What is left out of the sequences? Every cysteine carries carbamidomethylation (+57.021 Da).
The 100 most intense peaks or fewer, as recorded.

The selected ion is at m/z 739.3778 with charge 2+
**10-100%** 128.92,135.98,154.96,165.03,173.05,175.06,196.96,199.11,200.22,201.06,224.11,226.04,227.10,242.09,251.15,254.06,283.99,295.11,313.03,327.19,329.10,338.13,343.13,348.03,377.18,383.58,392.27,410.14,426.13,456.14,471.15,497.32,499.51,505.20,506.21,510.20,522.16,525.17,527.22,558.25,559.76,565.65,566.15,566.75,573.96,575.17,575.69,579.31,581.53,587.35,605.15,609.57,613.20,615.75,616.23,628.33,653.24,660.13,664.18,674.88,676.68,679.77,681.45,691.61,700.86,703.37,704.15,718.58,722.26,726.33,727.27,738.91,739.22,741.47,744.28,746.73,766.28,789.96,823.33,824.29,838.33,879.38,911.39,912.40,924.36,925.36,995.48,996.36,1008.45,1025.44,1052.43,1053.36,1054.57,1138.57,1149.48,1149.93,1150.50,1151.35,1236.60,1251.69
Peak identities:
128.92,b2+
135.98,immonium Y
175.06,y1+
224.11,b3-H2O+
242.09,b3+
329.10,b4+
338.13,y2+
426.13,b5+
505.20,y4-NH3+
522.16,y4+
653.24,y5+
766.28,y6+
823.33,y7+
824.29,y7+ isotope
924.36,y8+
925.36,y8+ isotope
995.48,y9+
996.36,y9+ isotope
1052.43,y10+
1053.36,y10+ isotope
1149.48,y11+
1236.60,y12+
Proposed sequence: GAISPGATGIMPSYR - confident
Mods: none
Precursor mass error: +1.0 ppm
Protein: Uncharacterized protein (Tery_0151, Q11A28)
Order not shown by the fragments: G1-A2, P12-S13

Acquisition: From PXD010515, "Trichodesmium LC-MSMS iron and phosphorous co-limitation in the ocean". Sample species: Trichodesmium erythraeum IMS101. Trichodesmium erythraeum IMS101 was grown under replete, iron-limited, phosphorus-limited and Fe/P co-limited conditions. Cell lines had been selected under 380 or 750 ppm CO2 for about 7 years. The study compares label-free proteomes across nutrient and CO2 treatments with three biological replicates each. Recorded for this sample: strain: IMS101. Proteolysis: trypsin. Instrument used: Orbitrap Fusion. Expect fragment mass errors of up to 0.5 m/z.